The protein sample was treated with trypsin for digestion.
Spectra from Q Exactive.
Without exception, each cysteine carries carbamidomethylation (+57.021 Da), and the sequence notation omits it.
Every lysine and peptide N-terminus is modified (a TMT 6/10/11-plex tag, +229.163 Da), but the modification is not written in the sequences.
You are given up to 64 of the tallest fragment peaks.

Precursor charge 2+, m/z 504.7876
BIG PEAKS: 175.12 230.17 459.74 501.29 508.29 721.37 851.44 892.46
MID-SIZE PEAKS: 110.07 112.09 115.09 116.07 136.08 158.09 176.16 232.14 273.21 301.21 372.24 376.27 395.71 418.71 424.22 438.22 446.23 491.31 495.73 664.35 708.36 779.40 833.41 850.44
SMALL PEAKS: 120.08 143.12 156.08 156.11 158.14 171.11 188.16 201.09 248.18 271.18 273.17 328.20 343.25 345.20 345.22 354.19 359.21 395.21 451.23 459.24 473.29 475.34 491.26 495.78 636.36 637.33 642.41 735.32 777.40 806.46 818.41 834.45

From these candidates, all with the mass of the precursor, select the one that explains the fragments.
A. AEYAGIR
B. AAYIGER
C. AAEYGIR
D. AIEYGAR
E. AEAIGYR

Choice C, AAEYGIR. b and y ion matches: 7 for A, 6 for B, 11 for C, 4 for D and 7 for E.

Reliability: 99%
Fragment matches:
112.09,Imm-R-NH3
136.08,Imm-Y
158.09,y1-NH3
175.12,y1
230.17,tag ion
271.18,y2-NH3
273.21,a1
301.21,b1
328.20,y3-NH3
345.22,y3
372.24,b2
473.29,a3
491.26,y4-NH3
495.78,precursor-H2O 2+
501.29,b3
508.29,y4
636.36,a4
637.33,y5
664.35,b4
708.36,y6
721.37,b5
806.46,a6
834.45,b6